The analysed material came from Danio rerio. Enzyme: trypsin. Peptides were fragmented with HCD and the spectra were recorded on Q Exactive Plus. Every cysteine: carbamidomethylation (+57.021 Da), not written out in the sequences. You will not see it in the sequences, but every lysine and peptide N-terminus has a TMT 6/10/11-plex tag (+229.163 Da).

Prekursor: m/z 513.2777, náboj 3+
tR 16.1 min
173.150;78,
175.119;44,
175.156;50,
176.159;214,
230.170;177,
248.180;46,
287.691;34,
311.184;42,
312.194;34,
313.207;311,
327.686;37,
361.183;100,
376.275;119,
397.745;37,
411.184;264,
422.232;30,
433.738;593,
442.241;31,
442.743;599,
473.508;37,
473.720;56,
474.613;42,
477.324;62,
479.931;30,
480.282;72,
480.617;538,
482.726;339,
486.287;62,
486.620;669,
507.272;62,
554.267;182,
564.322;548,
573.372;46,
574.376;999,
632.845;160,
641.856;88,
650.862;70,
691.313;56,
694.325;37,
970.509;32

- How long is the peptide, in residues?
  It contains 9 residues.

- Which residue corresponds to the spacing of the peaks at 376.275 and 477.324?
  The residue mass of threonine (T) is 101.048, which matches the gap of 101.049.

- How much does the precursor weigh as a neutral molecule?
  Result 1536.811 Da; calc: (m/z − 1.00728) × 3.

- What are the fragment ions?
  376.275 = y1; 477.324 = y2; 574.376 = y3; 287.691 = y3^2; 564.322 = y8^2; 411.184 = b1; 361.183 = b4^2; 482.726 = b6^2; 312.194 = b4-H3PO4^2; 433.738 = b6-H3PO4^2; 473.720 = b6-H2O^2; 480.617 = p-H3PO4^3; 507.272 = p-H2O^3; 311.184 = internal PGR; 554.267 = internal PGRQD; 230.170 = intact tag

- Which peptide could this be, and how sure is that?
  T(+79.97)PGRQDPTK, 0.99

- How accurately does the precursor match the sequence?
  Since the calculated m/z is 513.2762, the error works out to +3.0 ppm.

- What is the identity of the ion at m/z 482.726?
  m/z 482.726 corresponds to b6^2, i.e. the first 6 residues (TPGRQD), charge 2+.